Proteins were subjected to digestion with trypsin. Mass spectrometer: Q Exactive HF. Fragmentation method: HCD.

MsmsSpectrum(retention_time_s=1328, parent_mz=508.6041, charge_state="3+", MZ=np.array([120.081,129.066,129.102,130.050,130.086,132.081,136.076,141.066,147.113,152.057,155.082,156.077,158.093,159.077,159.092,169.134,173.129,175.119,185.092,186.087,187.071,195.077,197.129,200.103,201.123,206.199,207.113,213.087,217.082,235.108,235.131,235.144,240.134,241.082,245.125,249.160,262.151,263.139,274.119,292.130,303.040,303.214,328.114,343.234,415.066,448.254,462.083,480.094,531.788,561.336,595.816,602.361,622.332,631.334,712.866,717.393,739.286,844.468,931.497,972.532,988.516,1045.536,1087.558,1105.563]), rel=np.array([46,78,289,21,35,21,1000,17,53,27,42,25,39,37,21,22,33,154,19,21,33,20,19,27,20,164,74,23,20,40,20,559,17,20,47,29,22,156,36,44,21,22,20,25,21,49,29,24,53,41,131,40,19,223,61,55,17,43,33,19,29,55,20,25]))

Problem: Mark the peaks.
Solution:
175.119 → y1+
262.151 → y2+
448.254 → y4+
561.336 → y5+
531.788 → y11++
595.816 → y13++
631.334 → y14++
712.866 → y15++
263.139 → b2+
158.093 → y1-NH3+
844.468 → y8-NH3+
931.497 → y9-NH3+
988.516 → y10-NH3+
1045.536 → y11-NH3+
622.332 → y14-H2O++
235.144 → a2+
129.066 → internal-AG
173.129 → internal-IS-CO
186.087 → internal-GAG
200.103 → internal-AGA
201.123 → internal-IS
207.113 → internal-YA-CO
235.108 → internal-YA
292.130 → internal-YAG
136.076 → imm. Y

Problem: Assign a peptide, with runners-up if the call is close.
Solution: VYAGAGGSGSRISVSR - 99%

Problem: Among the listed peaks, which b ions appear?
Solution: b2.

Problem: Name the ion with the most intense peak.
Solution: m/z 136.076 is identified as imm. Y, representing the immonium ion of tyrosine.

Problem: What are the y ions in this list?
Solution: y1, y2, y4, y5, y11, y13, y14 and y15.

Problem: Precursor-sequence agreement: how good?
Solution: Calc. m/z 508.6023, error +3.5 ppm.